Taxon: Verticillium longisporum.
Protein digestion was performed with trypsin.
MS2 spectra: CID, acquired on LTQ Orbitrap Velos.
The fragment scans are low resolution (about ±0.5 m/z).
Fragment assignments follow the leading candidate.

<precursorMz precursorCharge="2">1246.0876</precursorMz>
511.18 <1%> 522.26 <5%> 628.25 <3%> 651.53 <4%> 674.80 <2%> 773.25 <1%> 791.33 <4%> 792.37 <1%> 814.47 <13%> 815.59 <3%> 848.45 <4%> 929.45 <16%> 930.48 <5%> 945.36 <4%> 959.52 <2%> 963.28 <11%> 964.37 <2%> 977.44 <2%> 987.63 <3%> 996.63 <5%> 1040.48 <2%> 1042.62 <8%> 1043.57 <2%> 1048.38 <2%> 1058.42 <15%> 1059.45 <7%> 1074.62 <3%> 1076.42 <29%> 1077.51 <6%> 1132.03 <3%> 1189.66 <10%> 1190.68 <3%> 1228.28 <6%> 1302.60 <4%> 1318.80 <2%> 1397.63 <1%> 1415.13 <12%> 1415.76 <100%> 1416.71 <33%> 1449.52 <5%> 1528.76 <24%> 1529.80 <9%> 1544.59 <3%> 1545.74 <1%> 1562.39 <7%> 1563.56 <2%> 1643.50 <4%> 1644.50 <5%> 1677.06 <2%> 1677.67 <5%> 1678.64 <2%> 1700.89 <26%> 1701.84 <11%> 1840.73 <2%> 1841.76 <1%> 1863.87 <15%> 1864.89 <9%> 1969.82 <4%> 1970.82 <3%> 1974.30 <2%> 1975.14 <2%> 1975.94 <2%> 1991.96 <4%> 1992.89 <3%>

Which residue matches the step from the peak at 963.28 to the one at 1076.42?
Gap: 113.14 | Match: leucine or isoleucine (L/I) | Residue mass: 113.08

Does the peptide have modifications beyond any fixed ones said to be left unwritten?
The answer is no.

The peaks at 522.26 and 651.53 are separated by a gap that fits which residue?
The separation is 129.27, consistent with glutamate (E) at residue mass 129.04.

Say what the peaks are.
522.26: y_4 | 651.53: y_5 | 814.47: y_6 | 929.45: y_7 | 1042.62: y_8 | 1189.66: y_9 | 1318.80: y_10 | 1415.76: y_11 | 1528.76: y_12 | 1700.89: y_14 | 1863.87: y_15 | 1991.96: y_16 | 996.63: y_16 2+ | 1074.62: y_18 2+ | 1132.03: y_19 2+ | 628.25: b_6 | 791.33: b_7 | 848.45: b_8 | 963.28: b_9 | 1076.42: b_10 | 1302.60: b_12 | 1449.52: b_13 | 1677.67: b_15 | 1840.73: b_16 | 1969.82: b_17 | 1397.63: y_11-H2O | 987.63: y_16-H2O 2+ | 773.25: b_7-H2O | 945.36: b_9-H2O | 1058.42: b_10-H2O | 1544.59: b_14-H2O | 1048.38: a_10 | 792.37: b_7 isotope | 815.59: y_6 isotope | 930.48: y_7 isotope | 964.37: b_9 isotope | 1043.57: y_8 isotope | 1077.51: b_10 isotope | 1190.68: y_9 isotope | 1416.71: y_11 isotope | 1529.80: y_12 isotope | 1678.64: b_15 isotope | 1701.84: y_14 isotope | 1841.76: b_16 isotope | 1864.89: y_15 isotope | 1970.82: b_17 isotope | 1992.89: y_16 isotope

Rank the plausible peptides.
VEDGVQYGDLPEFLDYEYIAR
Conf.: very high, 99%